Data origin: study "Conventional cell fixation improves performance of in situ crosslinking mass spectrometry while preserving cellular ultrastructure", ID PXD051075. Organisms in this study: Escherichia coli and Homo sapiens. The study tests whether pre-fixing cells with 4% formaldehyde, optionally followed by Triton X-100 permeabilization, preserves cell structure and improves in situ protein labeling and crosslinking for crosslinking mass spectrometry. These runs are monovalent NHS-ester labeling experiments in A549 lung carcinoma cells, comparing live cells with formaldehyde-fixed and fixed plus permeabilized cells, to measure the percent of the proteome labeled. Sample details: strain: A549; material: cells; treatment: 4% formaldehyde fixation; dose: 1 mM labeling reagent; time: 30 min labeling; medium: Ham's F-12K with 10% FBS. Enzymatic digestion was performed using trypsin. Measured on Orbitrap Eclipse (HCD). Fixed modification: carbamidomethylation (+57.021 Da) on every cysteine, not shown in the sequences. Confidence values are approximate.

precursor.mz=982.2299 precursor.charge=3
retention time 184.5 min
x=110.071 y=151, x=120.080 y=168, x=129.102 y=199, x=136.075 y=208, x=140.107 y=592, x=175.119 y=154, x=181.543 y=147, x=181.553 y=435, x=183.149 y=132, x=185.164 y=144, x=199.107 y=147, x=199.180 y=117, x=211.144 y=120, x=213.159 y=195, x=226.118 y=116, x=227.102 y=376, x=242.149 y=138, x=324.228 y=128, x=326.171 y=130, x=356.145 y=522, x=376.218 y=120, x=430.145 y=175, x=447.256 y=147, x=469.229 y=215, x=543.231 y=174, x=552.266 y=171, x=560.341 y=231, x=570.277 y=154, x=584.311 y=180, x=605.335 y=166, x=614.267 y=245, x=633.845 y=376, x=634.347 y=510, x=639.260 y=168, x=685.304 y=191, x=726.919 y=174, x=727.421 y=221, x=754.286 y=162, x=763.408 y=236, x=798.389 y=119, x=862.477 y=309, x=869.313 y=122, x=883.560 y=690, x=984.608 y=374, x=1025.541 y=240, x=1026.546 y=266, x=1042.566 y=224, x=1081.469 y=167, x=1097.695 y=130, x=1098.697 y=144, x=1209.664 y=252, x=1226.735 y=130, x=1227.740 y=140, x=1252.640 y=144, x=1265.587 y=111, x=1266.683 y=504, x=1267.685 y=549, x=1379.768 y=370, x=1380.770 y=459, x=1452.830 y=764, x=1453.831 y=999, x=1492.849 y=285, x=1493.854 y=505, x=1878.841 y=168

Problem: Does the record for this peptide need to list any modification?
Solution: Yes. On the peptide: propionylation on K10.

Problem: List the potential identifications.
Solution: VLVAQHDVYK[Propionyl]GLLPEELTPLILATQK
Match confidence: good

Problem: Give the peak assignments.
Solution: y13 iso1 1453.831, y13 1452.830, y8 883.560, b11 iso1 1267.685, int. PEE 356.145, b11 2+ iso1 634.347, b13 iso1 1493.854, b11 1266.683, b12 iso1 1380.770, b11 2+ 633.845, y9 984.608, b12 1379.768, b8 862.477, b13 1492.849, b9 iso1 1026.546, b10 1209.664, b9 1025.541, b7 763.408, y5 560.341, y13 2+ iso1 727.421, int. LPEE 469.229, imm(Y) 136.075, y1-H2O 129.102, b2 213.159, y13 2+ 726.919, b10 2+ 605.335, int. PEELT 570.277, imm(H) 110.071, y4 447.256, a2 185.164, y10 iso1 1098.697, y11 iso1 1227.740, y11 1226.735, y10 1097.695, int. LLP 324.228, y3 376.218